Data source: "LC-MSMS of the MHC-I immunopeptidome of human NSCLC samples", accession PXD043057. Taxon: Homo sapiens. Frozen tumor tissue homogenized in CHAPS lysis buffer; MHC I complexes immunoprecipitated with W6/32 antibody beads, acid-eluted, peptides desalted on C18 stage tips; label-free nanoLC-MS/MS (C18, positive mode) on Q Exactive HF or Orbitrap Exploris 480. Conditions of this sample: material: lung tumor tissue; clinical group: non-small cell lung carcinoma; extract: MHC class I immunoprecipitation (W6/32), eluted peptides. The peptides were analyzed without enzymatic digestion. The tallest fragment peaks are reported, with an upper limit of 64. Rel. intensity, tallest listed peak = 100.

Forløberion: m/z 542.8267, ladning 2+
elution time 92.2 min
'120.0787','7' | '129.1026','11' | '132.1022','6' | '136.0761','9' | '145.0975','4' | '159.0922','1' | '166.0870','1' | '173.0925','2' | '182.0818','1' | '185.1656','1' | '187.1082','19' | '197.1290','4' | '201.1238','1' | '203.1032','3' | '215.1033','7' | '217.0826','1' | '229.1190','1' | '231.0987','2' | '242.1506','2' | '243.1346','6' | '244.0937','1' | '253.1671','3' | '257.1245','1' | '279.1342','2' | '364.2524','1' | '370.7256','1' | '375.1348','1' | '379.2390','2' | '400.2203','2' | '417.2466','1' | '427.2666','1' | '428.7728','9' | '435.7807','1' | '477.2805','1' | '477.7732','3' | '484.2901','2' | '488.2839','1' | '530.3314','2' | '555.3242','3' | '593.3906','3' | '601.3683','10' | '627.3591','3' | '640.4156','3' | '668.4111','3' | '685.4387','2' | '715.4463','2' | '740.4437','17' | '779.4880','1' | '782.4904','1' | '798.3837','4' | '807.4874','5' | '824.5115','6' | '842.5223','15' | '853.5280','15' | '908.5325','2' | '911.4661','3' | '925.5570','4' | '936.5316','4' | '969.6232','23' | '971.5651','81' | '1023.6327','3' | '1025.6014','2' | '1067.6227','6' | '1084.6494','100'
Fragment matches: 1084.65 prec; 969.62 y8; 187.11 a2; 740.44 y6-17; 853.53 y7-17; 601.37 y5; 215.10 b2; 824.51 b7; 132.10 y1; 243.13 y2-18; 807.49 b7-17; 936.53 b8-17; 668.41 b6; 640.42 a6; 555.32 b5; 379.24 y6^2; 530.33 y4; 400.22 y3-17; 484.29 b4; 435.78 y7^2; 370.73 y6-17^2; 417.25 y3; 427.27 y7-17^2; 477.28 b8^2
Sequence: DVIRAIREL
Assignment confidence: firm, 99%
PTMs: none
Bond coverage: 8 of 8
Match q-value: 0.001
Source protein: Collagen alpha-1(VII) chain (COL7A1, Q02388)
Protein's organism: Homo sapiens
Measured neutral mass: 1083.639 Da
Stretches of unproven order: none